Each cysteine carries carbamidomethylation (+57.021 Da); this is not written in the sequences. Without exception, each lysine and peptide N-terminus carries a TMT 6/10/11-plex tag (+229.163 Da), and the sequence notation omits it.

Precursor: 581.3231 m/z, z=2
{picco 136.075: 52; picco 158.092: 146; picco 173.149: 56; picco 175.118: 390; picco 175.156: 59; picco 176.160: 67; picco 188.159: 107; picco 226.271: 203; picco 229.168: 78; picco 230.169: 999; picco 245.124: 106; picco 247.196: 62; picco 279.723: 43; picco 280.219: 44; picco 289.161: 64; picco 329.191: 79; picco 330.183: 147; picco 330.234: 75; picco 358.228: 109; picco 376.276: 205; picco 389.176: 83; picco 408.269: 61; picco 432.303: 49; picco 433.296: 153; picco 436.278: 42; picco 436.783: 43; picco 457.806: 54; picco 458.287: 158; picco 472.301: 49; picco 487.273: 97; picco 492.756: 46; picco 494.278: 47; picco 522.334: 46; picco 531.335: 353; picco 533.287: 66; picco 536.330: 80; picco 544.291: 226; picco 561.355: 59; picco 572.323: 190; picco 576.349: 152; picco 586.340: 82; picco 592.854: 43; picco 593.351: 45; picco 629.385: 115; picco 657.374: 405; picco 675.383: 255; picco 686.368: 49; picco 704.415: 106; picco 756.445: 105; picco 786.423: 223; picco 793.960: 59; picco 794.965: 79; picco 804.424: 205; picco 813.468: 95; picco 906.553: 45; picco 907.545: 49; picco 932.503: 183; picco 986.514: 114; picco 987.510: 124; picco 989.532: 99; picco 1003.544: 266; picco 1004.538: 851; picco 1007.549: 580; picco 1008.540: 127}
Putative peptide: QEGIVGSSR
Confidence in the match: confident
Modifications: only the fixed ones | Elemental formula: C45[13C]4H85N14[15N]O17 | Calculated mass: 1160.6352 Da | Share of listed intensity explained: 41% | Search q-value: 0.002 | Observed mass: 1160.632 Da
Ions assigned:
{picco 136.075: 52 <n/a>; picco 158.092: 146 <y1-NH3>; picco 173.149: 56 <n/a>; picco 175.118: 390 <y1>; picco 175.156: 59 <n/a>; picco 176.160: 67 <n/a>; picco 188.159: 107 <n/a>; picco 226.271: 203 <n/a>; picco 229.168: 78 <n/a>; picco 230.169: 999 <cleaved tag>; picco 245.124: 106 <y2-NH3>; picco 247.196: 62 <n/a>; picco 279.723: 43 <n/a>; picco 280.219: 44 <n/a>; picco 289.161: 64 <n/a>; picco 329.191: 79 <y7-H2O²⁺>; picco 330.183: 147 <n/a>; picco 330.234: 75 <a1>; picco 358.228: 109 <b1>; picco 376.276: 205 <n/a>; picco 389.176: 83 <y4-NH3>; picco 408.269: 61 <n/a>; picco 432.303: 49 <n/a>; picco 433.296: 153 <n/a>; picco 436.278: 42 <n/a>; picco 436.783: 43 <n/a>; picco 457.806: 54 <n/a>; picco 458.287: 158 <n/a>; picco 472.301: 49 <n/a>; picco 487.273: 97 <b2>; picco 492.756: 46 <n/a>; picco 494.278: 47 <n/a>; picco 522.334: 46 <n/a>; picco 531.335: 353 <n/a>; picco 533.287: 66 <n/a>; picco 536.330: 80 <n/a>; picco 544.291: 226 <b3>; picco 561.355: 59 <n/a>; picco 572.323: 190 <p-H2O²⁺>; picco 576.349: 152 <n/a>; picco 586.340: 82 <n/a>; picco 592.854: 43 <n/a>; picco 593.351: 45 <n/a>; picco 629.385: 115 <a4>; picco 657.374: 405 <b4>; picco 675.383: 255 <y7>; picco 686.368: 49 <n/a>; picco 704.415: 106 <n/a>; picco 756.445: 105 <b5>; picco 786.423: 223 <y8-H2O>; picco 793.960: 59 <n/a>; picco 794.965: 79 <n/a>; picco 804.424: 205 <y8>; picco 813.468: 95 <b6>; picco 906.553: 45 <n/a>; picco 907.545: 49 <n/a>; picco 932.503: 183 <n/a>; picco 986.514: 114 <n/a>; picco 987.510: 124 <n/a>; picco 989.532: 99 <n/a>; picco 1003.544: 266 <n/a>; picco 1004.538: 851 <n/a>; picco 1007.549: 580 <n/a>; picco 1008.540: 127 <n/a>}

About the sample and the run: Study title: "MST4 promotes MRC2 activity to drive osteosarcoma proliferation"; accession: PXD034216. This sample is of Homo sapiens origin. The peptides come from proteins digested with trypsin. Fragmentation by HCD; spectra measured on Orbitrap Fusion.